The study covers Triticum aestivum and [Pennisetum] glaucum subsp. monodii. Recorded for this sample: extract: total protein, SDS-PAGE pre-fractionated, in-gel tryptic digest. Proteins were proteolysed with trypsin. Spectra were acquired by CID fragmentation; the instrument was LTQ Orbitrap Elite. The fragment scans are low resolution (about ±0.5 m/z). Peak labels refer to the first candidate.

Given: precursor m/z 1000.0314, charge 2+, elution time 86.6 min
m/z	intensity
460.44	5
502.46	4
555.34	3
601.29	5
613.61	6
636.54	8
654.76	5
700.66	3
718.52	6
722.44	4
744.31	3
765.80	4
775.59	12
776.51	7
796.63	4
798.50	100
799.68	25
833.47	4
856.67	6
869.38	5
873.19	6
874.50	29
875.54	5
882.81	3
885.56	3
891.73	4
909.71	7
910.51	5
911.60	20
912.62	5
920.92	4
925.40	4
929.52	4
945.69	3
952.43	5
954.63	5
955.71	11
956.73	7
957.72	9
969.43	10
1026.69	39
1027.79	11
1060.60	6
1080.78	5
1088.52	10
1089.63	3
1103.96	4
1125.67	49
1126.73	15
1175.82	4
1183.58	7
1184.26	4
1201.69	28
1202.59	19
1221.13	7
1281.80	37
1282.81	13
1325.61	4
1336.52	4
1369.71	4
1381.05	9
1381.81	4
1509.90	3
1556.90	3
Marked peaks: 502.46 is y4, 798.50 is y7 +PAQ, 911.60 is y8 +I, 1026.69 is y9 +D, 1125.67 is y10 +V, 1281.80 is y12 +GV, 1381.05 is y13 +V, 1509.90 is y14 +E, 718.52 is b7, 775.59 is b8 +G, 874.50 is b9 +V, 1088.52 is b11 +VD, 1201.69 is b12 +I, 1369.71 is b14 +PA, 601.29 is b6-H2O, 955.71 is b10-H2O, 1183.58 is b12-H2O, 1060.60 is a11, 776.51 is b8 13C, 799.68 is y7 13C, 875.54 is b9 13C, 912.62 is y8 13C, 956.73 is b10-H2O 13C, 1027.79 is y9 13C, 1089.63 is b11 13C, 1126.73 is y10 13C, 1202.59 is b12 13C, 1282.81 is y12 13C
First choice: VVM[Oxidation]GSEVGVVDIPAQDVLR (0.99)
Elemental formula: C86H147N23O29S
Calculated monoisotopic mass: 1998.0456 Da
Error: +1.3 ppm
Intensity explained: 74%
Bonds covered: 10 of 18
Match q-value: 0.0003
Precursor neutral mass: 1998.048 Da
Residues the ladder does not order: V1-S5, P13-A14, D16-R19